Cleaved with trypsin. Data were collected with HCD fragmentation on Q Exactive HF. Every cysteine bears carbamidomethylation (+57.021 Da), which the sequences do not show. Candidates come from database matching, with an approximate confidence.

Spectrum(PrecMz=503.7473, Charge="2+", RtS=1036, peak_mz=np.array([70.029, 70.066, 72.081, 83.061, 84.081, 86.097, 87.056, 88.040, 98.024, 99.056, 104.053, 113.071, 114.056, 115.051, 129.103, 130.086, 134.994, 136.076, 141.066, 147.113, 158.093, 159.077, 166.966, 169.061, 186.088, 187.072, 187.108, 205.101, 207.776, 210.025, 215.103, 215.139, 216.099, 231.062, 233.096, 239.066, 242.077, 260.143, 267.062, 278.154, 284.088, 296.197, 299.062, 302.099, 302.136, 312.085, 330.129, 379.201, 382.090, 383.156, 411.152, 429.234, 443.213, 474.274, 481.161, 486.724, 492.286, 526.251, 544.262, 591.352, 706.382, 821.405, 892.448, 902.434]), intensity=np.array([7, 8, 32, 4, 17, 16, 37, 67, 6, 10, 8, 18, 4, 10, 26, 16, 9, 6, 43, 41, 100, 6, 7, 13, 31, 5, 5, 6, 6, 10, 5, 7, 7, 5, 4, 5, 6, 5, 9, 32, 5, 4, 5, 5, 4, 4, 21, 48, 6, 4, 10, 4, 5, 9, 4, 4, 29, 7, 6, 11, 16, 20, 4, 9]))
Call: NADDVLTMK
Match confidence: confident
Other possibilities: nothing close
Elemental formula: C41H71N11O16S | Monoisotopic mass: 1005.4801 Da | Precursor mass error: -0.0 ppm | Matched intensity: 73% | Cleavage: one end was not made by the enzyme | Stretches of unproven order: none
Fragment annotation: immonium V at 72.081, immonium K-NH3 at 84.081, immonium L/I at 86.097, a1+ at 87.056, immonium D at 88.040, immonium M at 104.053, y1-H2O+ at 129.103, y1-NH3+ at 130.086, y1+ at 147.113, a2+ at 158.093, AD-CO internal at 159.077, b2-NH3+ at 169.061, b2+ at 186.088, AD internal at 187.072, DV-CO internal at 187.108, TM-CO internal at 205.101, DV internal at 215.103, LT internal at 215.139, DD internal at 231.062, TM internal at 233.096, y2-H2O+ at 260.143, y2+ at 278.154, b3-NH3+ at 284.088, ADD internal at 302.099, DDV internal at 330.129, y3+ at 379.201, DVLT internal at 429.234, DDVL internal at 443.213, y4-H2O+ at 474.274, y4+ at 492.286, y5+ at 591.352, y6+ at 706.382, y7+ at 821.405, y8+ at 892.448